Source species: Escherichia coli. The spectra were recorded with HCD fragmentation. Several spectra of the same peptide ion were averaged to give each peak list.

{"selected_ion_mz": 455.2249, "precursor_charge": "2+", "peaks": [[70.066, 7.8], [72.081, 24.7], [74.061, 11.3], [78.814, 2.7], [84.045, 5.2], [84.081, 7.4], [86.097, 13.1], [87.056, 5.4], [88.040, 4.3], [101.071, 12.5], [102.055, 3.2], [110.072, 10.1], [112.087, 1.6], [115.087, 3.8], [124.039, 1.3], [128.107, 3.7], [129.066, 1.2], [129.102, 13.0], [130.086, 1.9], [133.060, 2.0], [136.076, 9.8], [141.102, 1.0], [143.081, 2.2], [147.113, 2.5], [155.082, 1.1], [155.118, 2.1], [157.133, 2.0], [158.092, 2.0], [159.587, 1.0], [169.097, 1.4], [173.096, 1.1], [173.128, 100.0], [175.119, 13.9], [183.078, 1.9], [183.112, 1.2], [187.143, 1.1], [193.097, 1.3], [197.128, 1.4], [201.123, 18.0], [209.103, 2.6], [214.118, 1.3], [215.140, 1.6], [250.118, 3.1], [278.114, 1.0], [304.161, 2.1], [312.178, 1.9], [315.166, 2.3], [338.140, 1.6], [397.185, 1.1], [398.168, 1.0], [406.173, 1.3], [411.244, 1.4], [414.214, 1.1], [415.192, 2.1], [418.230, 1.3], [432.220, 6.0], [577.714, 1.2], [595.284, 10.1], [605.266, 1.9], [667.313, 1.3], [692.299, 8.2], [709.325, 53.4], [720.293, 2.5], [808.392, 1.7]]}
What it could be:
- TVNYQER - confident
Calculated monoisotopic mass: 908.4352 Da | Cleavages seen: 6 of 6 | Protein's organism: Escherichia coli
Marked peaks: 72.081 imm. V, 74.061 a1, 84.045 imm. E-18, 87.056 imm. N, 101.071 imm. Q, 102.055 imm. E, 112.087 imm. R-17, 136.076 imm. Y, 158.092 y1-17, 173.128 a2, 175.119 y1, 183.112 b2-18, 201.123 b2, 214.118 int VN, 250.118 int NY-28, 278.114 int NY, 304.161 y2, 315.166 b3, 406.173 int NYQ, 414.214 y3-18, 415.192 y3-17, 432.220 y3, 595.284 y4, 692.299 y5-17, 709.325 y5, 808.392 y6